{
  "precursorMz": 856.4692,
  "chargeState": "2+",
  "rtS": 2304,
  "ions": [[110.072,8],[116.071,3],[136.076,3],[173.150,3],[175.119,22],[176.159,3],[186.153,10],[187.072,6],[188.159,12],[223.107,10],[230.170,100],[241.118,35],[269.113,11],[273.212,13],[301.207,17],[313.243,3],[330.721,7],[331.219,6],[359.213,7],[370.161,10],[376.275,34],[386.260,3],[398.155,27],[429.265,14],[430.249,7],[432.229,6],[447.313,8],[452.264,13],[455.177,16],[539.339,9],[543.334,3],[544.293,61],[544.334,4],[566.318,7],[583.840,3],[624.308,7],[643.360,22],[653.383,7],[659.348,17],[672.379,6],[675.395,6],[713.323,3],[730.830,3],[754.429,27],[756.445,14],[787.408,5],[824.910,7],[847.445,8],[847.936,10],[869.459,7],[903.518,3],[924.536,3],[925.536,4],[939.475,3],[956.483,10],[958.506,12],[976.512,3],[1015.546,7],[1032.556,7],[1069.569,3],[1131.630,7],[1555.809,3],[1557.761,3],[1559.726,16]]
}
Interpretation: [TMT6plex]-AQDVISN[Deamidated]TNYK[TMT6plex]
Assignment confidence: high, 99%
Modified residues: a TMT 6/10/11-plex tag on the N-terminus, deamidation on N7 and a TMT 6/10/11-plex tag on K11 | Chemical formula: C69[13C]8H124N16[15N]2O25 | Theoretical neutral mass: 1710.9194 Da | Bond coverage: 10 of 10 | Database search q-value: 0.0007 | Observed mass: 1710.924 Da
Matched peaks: 376.275 is y1, 539.339 is y2, 653.383 is y3, 754.429 is y4, 869.459 is y5, 956.483 is y6, 1069.569 is y7, 301.207 is b1, 429.265 is b2, 544.293 is b3, 643.360 is b4, 756.445 is b5, 958.506 is b7, 273.212 is a1, 136.076 is imm. Y, 230.170 is whole tag

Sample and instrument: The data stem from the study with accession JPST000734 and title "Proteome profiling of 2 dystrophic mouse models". The origin of the sample is Mus musculus. Conditions of this sample: strain: C57BL/6 background; material: tibialis anterior muscle; health: mixed: healthy and Duchenne muscular dystrophy models; time: 16 weeks of age; multiplexed genotypes: wild type, mdx, mdx52 (3 mice each); fraction: IEF fraction 14. enzyme=trypsin. Data were collected with HCD fragmentation on Q Exactive.